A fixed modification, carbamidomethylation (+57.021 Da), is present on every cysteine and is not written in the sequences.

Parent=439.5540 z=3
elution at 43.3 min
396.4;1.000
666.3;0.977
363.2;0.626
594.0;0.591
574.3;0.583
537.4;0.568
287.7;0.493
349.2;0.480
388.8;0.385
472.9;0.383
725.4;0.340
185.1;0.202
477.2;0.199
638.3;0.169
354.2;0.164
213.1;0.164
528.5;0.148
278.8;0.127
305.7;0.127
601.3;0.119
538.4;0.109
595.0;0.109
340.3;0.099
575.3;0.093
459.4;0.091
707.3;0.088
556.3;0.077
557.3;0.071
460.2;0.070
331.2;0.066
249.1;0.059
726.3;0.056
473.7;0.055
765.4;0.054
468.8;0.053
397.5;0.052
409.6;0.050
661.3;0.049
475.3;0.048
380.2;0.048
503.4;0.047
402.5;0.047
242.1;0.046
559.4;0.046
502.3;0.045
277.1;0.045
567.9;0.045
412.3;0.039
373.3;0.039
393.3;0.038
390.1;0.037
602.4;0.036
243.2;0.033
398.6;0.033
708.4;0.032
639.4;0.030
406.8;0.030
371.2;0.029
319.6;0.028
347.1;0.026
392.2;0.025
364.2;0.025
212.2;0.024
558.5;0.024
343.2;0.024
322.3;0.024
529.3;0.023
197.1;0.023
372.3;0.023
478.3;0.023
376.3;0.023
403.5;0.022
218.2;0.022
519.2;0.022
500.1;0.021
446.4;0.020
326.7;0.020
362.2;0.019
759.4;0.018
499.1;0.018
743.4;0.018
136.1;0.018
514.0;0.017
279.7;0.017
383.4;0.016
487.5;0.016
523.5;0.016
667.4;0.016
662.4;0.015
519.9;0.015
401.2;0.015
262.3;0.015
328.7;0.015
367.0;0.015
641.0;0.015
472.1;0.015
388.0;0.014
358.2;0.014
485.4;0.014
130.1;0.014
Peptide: EIHIYSPNTDK
Probability: 0.99
Mods: none | Formula: C58H89N15O20 | Monoisotopic mass: 1315.6408 Da | Error: -0.5 ppm | Matched intensity: 30% | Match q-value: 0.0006 | Protein match: Cytidine deaminase (cdd, Q601H7) | Residues: 72-82 | Protein's organism: Mesomycoplasma hyopneumoniae | Neutral mass: 1315.640 Da
Assigned peaks: 278.8 -> y5-H2O 2+ | 287.7 -> y5 2+ | 363.2 -> y3 | 364.2 -> y3 M+1 | 380.2 -> b3 | 477.2 -> y4 | 478.3 -> y4 M+1 | 528.5 -> b9 2+ | 574.3 -> y5 | 575.3 -> y5 M+1 | 594.0 -> y10 2+ | 638.3 -> b5-H2O | 639.4 -> b5-H2O M+1 | 661.3 -> y6 | 662.4 -> y6 M+1

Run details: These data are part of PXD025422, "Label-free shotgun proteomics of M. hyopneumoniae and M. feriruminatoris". Organisms in this study: Mesomycoplasma hyopneumoniae 232 and Mycoplasma feriruminatoris. Experimental condition: strain: 232; material: cells; medium: Hayflick medium without glucose with 0.5% sodium pyruvate; time: 48 h growth. The peptides come from proteins digested with trypsin. Setup: LTQ Orbitrap Velos, CID. Fragment masses are of low resolution, good to about 0.5 m/z.